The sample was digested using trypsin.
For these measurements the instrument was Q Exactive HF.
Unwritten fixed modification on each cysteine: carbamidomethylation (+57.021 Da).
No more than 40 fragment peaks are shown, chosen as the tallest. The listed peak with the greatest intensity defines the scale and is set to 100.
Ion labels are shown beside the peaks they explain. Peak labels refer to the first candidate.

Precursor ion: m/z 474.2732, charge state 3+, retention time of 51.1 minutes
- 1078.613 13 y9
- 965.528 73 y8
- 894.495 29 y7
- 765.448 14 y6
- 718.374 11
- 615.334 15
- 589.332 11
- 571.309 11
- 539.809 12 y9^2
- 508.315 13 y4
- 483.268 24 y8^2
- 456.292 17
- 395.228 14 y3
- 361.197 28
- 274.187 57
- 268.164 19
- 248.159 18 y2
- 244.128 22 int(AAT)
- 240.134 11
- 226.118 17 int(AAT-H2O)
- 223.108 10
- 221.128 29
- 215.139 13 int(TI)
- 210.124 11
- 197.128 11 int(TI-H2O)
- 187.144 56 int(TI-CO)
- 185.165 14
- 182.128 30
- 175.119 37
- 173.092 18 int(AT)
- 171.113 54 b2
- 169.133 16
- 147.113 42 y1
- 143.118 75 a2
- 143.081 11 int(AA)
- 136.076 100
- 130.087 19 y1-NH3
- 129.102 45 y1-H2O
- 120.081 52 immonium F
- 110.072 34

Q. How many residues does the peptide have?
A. 13 residues.

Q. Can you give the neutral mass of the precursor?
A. With 1.00728 as the proton mass, (m/z − 1.00728) × 3 = 1419.798 Da.

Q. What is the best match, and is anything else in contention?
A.
* VAATIAEEKLFTK [0.99]

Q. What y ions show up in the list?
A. y1, y2, y3, y4, y6, y7, y8 and y9.

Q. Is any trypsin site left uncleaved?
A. n = 1; after K9.